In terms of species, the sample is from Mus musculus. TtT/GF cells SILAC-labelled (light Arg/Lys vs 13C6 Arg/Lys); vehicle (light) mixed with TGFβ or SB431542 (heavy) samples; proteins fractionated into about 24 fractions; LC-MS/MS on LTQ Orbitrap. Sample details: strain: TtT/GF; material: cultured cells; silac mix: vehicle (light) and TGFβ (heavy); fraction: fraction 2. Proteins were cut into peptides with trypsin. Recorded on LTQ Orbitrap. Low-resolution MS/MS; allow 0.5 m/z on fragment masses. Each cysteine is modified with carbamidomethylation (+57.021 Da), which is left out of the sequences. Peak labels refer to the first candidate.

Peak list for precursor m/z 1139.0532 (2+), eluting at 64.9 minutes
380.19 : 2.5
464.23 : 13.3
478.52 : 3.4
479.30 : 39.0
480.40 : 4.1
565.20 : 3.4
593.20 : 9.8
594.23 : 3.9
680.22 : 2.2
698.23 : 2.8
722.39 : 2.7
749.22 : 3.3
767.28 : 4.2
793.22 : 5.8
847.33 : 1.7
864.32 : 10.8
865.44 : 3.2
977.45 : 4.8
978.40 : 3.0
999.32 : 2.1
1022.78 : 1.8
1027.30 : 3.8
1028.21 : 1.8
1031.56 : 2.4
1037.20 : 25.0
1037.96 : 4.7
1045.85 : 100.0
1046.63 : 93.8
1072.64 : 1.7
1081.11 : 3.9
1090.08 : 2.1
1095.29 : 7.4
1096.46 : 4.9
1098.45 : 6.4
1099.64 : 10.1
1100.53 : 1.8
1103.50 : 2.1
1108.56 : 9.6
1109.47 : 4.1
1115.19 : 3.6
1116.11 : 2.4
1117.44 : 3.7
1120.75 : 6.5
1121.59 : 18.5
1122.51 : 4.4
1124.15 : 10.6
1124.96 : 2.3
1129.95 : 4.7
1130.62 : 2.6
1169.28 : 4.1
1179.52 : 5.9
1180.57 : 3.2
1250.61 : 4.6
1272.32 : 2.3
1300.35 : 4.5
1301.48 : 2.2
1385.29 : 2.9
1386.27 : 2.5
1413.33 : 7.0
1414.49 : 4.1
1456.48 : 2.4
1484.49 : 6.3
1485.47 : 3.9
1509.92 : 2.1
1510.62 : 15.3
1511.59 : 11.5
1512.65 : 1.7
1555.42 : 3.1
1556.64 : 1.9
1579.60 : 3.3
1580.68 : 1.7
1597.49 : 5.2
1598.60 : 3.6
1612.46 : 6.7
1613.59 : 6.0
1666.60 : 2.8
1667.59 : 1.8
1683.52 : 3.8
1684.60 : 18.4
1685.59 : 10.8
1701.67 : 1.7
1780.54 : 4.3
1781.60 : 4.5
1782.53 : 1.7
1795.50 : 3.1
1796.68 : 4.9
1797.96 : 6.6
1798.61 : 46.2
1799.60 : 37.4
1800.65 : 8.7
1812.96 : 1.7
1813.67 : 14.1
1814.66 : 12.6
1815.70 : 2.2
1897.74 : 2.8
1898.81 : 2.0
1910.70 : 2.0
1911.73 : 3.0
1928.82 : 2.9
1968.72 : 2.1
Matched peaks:
y19^2: 1045.85
b17: 1798.61
y4: 479.30
b17 M+1: 1799.60
y19-H2O^2: 1037.20
y16: 1684.60
y14: 1510.62
y17: 1813.67
b4: 464.23
y17 M+1: 1814.66
y14 M+1: 1511.59
y8 or b8: 864.32
y16 M+1: 1685.59
b5: 593.20
y10: 1108.56
b10: 1098.45
b14: 1484.49
y11: 1179.52
y7: 793.22
y17-NH3: 1796.68
y9: 977.45
precursor-H2O^2: 1129.95
y12: 1250.61
b12: 1300.35
b17-H2O: 1780.54
b7: 767.28
b11: 1169.28
y10 M+1: 1109.47
y4 M+1: 480.40
b14 M+1: 1485.47
b16: 1683.52
b9: 1027.30
a5: 565.20
b7-H2O: 749.22
y15-H2O: 1579.60
y11 M+1: 1180.57
b15: 1555.42
y18-NH3: 1911.73
y9 M+1: 978.40
y18: 1928.82
b18: 1897.74
y6: 722.39
y3: 380.19
b6: 680.22
b12 M+1: 1301.48
b19: 1968.72
a9: 999.32
y20^2: 1103.50
y18-H2O: 1910.70
b18 M+1: 1898.81
b9 M+1: 1028.21
Proposed sequence: ADR(+6.02)DESSPYAAMLAAQDVAQR(+6.02) - 0.99
Mods: a heavy SILAC label on R3 and a heavy SILAC label on R21
Calculated monoisotopic mass: 2276.0894 Da
Protein match: Small ribosomal subunit protein uS11 (Rps14, P62264)
Position in protein: 64-84
Neutral mass: 2276.092 Da
Order not shown by the fragments: P8-Y9, L13-A14, Q20-R21